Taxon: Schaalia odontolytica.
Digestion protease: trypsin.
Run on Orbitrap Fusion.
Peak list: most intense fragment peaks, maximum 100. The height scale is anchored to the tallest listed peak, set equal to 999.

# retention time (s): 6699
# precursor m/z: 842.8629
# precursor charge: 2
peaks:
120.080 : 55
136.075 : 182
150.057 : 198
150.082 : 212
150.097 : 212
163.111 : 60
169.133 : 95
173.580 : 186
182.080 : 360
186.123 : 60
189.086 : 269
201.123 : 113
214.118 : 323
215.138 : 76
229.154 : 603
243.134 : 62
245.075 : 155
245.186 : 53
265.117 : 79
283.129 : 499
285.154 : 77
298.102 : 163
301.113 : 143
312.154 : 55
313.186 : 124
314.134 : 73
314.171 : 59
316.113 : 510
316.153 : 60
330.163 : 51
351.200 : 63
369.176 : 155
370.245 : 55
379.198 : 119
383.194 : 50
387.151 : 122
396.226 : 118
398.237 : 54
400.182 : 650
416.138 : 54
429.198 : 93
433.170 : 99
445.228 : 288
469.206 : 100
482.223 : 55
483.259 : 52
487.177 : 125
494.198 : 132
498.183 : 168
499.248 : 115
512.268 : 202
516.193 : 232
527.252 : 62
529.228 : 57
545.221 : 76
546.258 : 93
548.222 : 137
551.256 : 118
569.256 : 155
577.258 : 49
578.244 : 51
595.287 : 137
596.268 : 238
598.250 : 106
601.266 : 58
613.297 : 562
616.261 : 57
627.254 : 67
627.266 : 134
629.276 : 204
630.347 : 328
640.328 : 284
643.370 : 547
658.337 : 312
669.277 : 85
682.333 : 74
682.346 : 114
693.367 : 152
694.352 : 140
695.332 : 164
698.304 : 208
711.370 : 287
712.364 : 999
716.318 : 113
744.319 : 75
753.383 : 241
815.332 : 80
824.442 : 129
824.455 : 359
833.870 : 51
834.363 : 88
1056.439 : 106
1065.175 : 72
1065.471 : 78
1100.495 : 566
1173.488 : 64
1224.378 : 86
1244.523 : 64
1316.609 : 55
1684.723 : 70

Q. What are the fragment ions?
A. y1 +Y = 182.080, y2 +T = 283.129, y6 = 627.266, y11 = 1056.439, b3 +EAD = 316.113, b5 +EA = 516.193, b6 +L = 629.276, b7 +S = 716.318, b12 = 1173.488, b13 +A = 1244.523, y2-H2O = 265.117, b3-H2O = 298.102, b5-H2O = 498.183, b7-H2O = 698.304, parent = 1684.723, imm. Y = 136.075

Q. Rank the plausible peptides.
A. EADEALSLGGDDAASTY
Probability correct: 0.98

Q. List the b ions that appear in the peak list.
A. b3, b5, b6, b7, b12 and b13.